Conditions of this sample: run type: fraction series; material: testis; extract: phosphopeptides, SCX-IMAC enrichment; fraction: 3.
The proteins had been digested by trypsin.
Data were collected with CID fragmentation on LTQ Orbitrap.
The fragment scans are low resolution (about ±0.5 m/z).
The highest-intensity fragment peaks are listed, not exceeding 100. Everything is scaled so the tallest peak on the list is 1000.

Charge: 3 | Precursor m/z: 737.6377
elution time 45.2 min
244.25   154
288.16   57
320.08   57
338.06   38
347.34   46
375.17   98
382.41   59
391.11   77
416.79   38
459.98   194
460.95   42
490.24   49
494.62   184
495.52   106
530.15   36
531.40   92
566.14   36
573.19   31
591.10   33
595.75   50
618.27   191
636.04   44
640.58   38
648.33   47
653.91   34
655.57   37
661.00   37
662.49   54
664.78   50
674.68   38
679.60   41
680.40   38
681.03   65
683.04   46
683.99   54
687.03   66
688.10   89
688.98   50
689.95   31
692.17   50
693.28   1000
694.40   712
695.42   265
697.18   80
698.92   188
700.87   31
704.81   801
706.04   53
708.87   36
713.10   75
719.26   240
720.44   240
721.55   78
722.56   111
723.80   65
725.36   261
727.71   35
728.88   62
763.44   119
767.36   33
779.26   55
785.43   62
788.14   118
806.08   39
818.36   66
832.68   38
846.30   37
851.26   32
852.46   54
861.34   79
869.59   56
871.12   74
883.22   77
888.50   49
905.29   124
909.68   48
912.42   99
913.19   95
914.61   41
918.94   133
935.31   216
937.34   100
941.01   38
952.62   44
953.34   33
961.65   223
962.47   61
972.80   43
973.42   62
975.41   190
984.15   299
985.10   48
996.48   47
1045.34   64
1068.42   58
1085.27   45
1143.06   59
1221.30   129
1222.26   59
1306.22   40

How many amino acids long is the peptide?
19 residues.

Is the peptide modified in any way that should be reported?
Yes. Present: phosphorylation on S1.

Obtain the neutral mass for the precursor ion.
2209.891 Da, where the mass equals 3 times (m/z − 1.00728).

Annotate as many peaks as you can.
244.25 [y2 +PK], 375.17 [y3 +M], 490.24 [y4 +D], 618.27 [y5 +Q], 818.36 [y7 +SL], 905.29 [y8 +S], 1068.42 [y9 +Y], 664.78 [y11 2+ +ME], 937.34 [y16 2+], 338.06 [b3 +S(ph)VA], 883.22 [b8], 918.94 [b16 2+], 320.08 [b3-H2O], 785.43 [b8-H3PO4], 1045.34 [b10-H3PO4], 935.31 [b17-H3PO4 2+], 975.41 [b17-H2O 2+], 984.15 [b18-H3PO4 2+ or b17 2+], 704.81 [precursor-H3PO4 3+]

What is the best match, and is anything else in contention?
- S(ph)VASNQSEMEYSSLQDMPK | 0.90

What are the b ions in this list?
b3, b8 and b16.

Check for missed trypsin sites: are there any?
No, none.

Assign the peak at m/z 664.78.
The peak at m/z 664.78 is y11 2+: the last 11 residues (MEYSSLQDMPK), charge 2+.